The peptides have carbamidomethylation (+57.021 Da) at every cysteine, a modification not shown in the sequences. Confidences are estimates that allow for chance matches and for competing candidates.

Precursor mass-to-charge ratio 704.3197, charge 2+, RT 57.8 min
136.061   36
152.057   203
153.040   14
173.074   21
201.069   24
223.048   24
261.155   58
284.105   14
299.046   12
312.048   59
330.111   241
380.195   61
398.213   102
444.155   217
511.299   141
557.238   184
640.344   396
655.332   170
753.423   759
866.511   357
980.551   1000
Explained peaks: b2-98 = 201.069, y2 = 261.155, b2 = 299.046, b3-98 = 330.111, int ELH = 380.195, y3 = 398.213, b4-98 = 444.155, y4 = 511.299, b5-98 = 557.238, y5 = 640.344, precursor-98^2+ = 655.332, y6 = 753.423, y7 = 866.511, y8 = 980.551
Possible identities: {"S[+79.9663]MENLIELHNK": "99%"}
Calculated monoisotopic mass: 1406.6265 Da
Error: -1.2 ppm
Matched intensity: 91%
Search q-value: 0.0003
Protein's organism: Mus musculus
Neutral mass: 1406.625 Da

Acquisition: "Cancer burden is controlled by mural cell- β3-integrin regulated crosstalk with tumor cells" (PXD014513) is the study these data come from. Taxonomy: Mus musculus. Lysis in 8 M urea, dilution to 2 M with HEPES, trypsin digestion, Oasis-HLB desalting, TiO2 phosphopeptide enrichment; LC-MS/MS on Q Exactive Plus. Recorded for this sample: extract: TiO2 phosphopeptide enrichment. Proteolysis was carried out with trypsin. Spectra were acquired on Q Exactive Plus.